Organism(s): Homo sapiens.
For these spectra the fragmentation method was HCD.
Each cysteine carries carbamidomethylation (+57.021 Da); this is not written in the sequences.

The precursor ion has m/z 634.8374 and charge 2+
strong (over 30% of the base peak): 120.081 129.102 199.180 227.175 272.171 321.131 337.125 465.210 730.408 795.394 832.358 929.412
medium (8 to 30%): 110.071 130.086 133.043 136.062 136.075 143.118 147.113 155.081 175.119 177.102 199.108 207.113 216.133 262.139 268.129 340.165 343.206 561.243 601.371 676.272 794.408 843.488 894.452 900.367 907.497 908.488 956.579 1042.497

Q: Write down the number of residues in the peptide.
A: Residue count: 11.

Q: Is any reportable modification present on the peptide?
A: No, none to report.

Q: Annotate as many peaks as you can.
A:
175.119 → y1
272.171 → y2
561.243 → y4
676.272 → y5
832.358 → y7
929.412 → y8
465.210 → y8 2+
1042.497 → y9
227.175 → b2
199.180 → a2
155.081 → PG internal
133.043 → C(cam) immonium

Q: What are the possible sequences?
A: LLLPGVDCEPR
Est. probability: 99%

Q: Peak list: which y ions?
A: y1, y2, y4, y5, y7, y8 and y9.

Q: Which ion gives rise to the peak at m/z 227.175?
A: m/z 227.175 represents b2, namely the first 2 residues (LL), charge 1+.

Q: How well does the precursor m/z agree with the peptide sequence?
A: theoretical_mz=634.8370; error=+0.6 ppm.

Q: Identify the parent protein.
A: Ankyrin repeat- and BTB/POZ domain-containing protein 3 (ABTB3, A6QL63), residues 535 to 545.